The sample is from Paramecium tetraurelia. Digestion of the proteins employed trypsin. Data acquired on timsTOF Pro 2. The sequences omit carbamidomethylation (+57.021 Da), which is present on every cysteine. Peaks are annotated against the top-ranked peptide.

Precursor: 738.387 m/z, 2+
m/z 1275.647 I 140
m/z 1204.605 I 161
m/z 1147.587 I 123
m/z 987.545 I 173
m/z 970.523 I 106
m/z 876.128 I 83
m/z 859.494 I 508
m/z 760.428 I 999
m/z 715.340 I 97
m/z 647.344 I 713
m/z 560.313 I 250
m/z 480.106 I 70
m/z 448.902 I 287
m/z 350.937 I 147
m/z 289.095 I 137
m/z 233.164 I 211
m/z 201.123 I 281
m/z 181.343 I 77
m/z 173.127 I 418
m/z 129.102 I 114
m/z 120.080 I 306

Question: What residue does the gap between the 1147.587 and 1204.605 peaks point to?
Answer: It works out to 57.018, which fits glycine (G) (residue mass 57.021).

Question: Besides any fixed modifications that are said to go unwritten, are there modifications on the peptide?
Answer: No, nothing to report.

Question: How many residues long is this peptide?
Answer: It contains 15 residues.

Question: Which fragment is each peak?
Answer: y8 760.428; y7 647.344; y9 859.494; a2 173.127; b2 201.123; y6 560.313; y10 987.545; y12 1204.605; y13 1275.647; CQ internal 289.095; y11 1147.587; y10-NH3 970.523

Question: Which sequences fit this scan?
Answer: SIAGCQVLSGTGAVR [almost certain, 99%]